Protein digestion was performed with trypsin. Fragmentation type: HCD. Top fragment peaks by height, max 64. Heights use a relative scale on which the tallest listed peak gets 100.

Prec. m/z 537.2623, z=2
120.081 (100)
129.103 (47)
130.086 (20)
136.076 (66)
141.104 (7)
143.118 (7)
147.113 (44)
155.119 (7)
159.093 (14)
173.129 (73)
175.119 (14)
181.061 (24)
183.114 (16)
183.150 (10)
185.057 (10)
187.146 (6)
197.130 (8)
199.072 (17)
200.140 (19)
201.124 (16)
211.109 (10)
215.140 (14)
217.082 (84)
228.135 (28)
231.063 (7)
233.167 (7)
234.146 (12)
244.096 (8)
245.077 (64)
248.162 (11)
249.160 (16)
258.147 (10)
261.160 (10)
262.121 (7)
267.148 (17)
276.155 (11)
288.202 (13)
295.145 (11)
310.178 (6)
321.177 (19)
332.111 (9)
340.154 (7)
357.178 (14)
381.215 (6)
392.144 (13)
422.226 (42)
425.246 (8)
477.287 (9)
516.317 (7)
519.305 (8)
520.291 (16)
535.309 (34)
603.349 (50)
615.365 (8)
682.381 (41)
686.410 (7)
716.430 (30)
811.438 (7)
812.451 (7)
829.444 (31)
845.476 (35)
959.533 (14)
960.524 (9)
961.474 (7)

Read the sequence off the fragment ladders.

Precursor at m/z 537.2623 and 2+, hence neutral mass 1072.510 Da.

Take water plus a proton (19.018) as the start and read the y series from the C-terminus:
y1 147.113: +128.095 = K
y2 234.146: +87.033 = S
y3 321.177: +87.031 = S
y4 422.226: +101.049 = T
y5 535.309: +113.083 = L/I
y6 682.381: +147.072 = F
y7 829.444: +147.063 = F
Mass difference, last y ion to MH+: 244.07 = a gap, perhaps D + E, or M(+15.99) + P

Beginning at a proton (1.007), read the b ions from the N-terminus:
b2 245.077: +244.070 = a gap, perhaps D + E, or M(+15.99) + P
b3 392.144: +147.067 = F

That gives <244.070>FFLTSSK; these steps do not settle the rest. L = Leu or Ile.

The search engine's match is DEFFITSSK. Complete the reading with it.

- DE: calculated 244.070, observed 244.070
Total: 1072.508 Da calculated, 1072.510 Da from the precursor.

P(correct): 0.99
Ion assignments:
ion	m/z
F immonium	120.081
a2	217.082
b2	245.077
y1-H2O	129.103
y1	147.113
y4	422.226
y6	682.381
y5	535.309
y7	829.444
y1-NH3	130.086
y3	321.177
b3	392.144
y2	234.146
y7-H2O	811.438